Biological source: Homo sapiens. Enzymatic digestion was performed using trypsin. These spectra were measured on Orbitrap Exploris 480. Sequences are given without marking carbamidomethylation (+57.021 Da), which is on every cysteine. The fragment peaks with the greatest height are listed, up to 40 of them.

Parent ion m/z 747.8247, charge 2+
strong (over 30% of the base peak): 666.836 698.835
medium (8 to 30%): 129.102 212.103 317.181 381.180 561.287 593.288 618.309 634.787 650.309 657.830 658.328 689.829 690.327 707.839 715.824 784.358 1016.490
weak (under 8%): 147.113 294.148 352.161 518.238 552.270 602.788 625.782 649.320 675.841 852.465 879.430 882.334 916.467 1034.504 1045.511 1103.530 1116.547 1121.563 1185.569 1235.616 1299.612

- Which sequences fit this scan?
  PNS[+79.9663]AEERLHSM[+15.9949]K
Confidence in the match: 99%
Other contenders: none

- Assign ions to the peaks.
  y(1)	147.113
y(2)	294.148
y(3)	381.180
y(4)	518.238
y(7)	916.467
y(8)	1045.511
y(9)	1116.547
b(2)	212.103
y(1)-H2O	129.102
y(3)-CH4SO	317.181
y(7)-CH4SO	852.465
y(10)-H3PO4	1185.569
y(10)-H3PO4++	593.288
y(11)-H3PO4	1299.612
y(11)-H3PO4++	650.309
b(4)-H3PO4	352.161
b(8)-H3PO4	879.430
b(9)-H3PO4	1016.490
b(10)-H3PO4	1103.530
b(10)-H3PO4++	552.270
b(11)-H3PO4++	625.782
p-H3PO4++	698.835
p-CH4SO++	715.824